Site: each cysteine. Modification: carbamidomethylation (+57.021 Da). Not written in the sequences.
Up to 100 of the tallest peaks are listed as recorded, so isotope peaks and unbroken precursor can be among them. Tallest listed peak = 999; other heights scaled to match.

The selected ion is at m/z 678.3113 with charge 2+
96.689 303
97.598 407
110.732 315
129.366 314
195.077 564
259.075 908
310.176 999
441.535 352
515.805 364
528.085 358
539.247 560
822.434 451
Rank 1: EM(+15.99)QEGLINDYK [90%]
Modifications: oxidation on M2
Molecular formula: C57H90N14O22S
Calculated mass: 1354.6075 Da
Explained intensity: 50%
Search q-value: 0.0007
Residues whose order the peaks leave open: E1-E4, G5-I7, N8-D9, Y10-K11
Peak assignments:
b2-H2O: 259.075
y2: 310.176
y4: 539.247
y7: 822.434

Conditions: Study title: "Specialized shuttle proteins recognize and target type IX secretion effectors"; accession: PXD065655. The sample comes from Flavobacterium johnsoniae. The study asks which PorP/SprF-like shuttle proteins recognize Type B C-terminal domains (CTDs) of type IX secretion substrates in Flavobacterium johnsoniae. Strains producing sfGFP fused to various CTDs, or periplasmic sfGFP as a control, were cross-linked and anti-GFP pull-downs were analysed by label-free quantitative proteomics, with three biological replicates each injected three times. Experimental condition: strain: CJ1827 (streptomycin-resistant derivative of ATCC 17061); material: cell lysate; medium: Casitone Yeast Extract (CYE); extract: anti-GFP co-immunoprecipitation after DSSO cross-linking. Digested with trypsin. Data were collected on Q Exactive Plus. Fragments with a clear isotope pattern were recalculated as singly charged ions.